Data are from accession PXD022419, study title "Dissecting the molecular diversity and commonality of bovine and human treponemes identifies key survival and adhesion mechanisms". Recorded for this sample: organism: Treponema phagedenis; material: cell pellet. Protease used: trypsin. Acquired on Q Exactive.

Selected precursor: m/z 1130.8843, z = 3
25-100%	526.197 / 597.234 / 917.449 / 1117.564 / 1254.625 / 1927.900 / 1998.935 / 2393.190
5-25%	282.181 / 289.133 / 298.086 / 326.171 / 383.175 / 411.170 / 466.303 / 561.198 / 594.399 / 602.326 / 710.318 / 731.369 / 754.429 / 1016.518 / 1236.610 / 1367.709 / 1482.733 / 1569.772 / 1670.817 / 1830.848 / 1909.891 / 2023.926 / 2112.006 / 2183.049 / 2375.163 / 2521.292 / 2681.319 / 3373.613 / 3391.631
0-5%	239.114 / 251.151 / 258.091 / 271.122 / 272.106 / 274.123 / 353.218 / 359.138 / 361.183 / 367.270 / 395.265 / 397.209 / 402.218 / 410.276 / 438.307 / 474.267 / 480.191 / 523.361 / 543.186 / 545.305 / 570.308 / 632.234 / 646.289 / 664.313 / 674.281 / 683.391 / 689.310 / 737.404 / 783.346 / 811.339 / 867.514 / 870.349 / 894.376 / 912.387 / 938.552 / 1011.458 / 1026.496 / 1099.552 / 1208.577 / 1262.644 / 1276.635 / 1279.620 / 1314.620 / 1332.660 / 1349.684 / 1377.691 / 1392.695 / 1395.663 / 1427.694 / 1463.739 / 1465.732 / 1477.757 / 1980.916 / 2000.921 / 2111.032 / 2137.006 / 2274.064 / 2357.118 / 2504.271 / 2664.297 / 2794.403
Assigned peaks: 361.18 (y3 +GER); 474.27 (y4 +I); 545.31 (y5 +A); 602.33 (y6 +G); 731.37 (y7 +E); 917.45 (y8 +W); 1016.52 (y9 +V); 1117.56 (y10 +T); 1254.63 (y11 +H); 1367.71 (y12 +I); 1482.73 (y13 +D); 1569.77 (y14 +S); 1670.82 (y15 +T); 1830.85 (y16 +C[Carbamidomethyl]); 1927.90 (y17 +P); 1998.94 (y18 +A); 2112.01 (y19 +L); 2183.05 (y20 +A); 2393.19 (y22 +PL); 2521.29 (y23 +K); 2681.32 (y24 +C[Carbamidomethyl]); 2794.40 (y25 +I); 298.09 (b3 +C[Pyro-carbamidomethyl]GP); 411.17 (b4 +L); 526.20 (b5 +D); 597.23 (b6 +A); 710.32 (b7 +I); 870.35 (b8 +C[Carbamidomethyl]); 1208.58 (b11 +KPL); 1279.62 (b12 +A); 1392.70 (b13 +L); 1463.74 (b14 +A); 2023.93 (b19); 2137.01 (b20 +I); 2274.06 (b21 +H); 1099.55 (y10-H2O); 1236.61 (y11-H2O); 1909.89 (y17-H2O); 1980.92 (y18-H2O); 2504.27 (y23-NH3); 2664.30 (y24-NH3); 1332.66 (y24-NH3(2+)); 2357.12 (b22-H2O); 383.18 (a4); 239.11 (int. HT); 251.15 (int. IH); 258.09 (int. PC[Carbamidomethyl]); 274.12 (int. IC[Carbamidomethyl]); 282.18 (int. PLA); 289.13 (int. C[Carbamidomethyl]K); 326.17 (int. PLD); 353.22 (int. ALAP); 359.14 (int. PC[Carbamidomethyl]T); 395.27 (int. PLAL); 397.21 (int. PLDA); 402.22 (int. IC[Carbamidomethyl]K); 410.28 (int. KPLA); 466.30 (int. PLALA); 561.20 (int. PC[Carbamidomethyl]TSD); 674.28 (int. PC[Carbamidomethyl]TSDI)
Suggested sequence: C[Pyro-carbamidomethyl]GPLDAIC[Carbamidomethyl]KPLALAPC[Carbamidomethyl]TSDIHTVWEGAIGER, 0.70; else another sequence or form, 0.30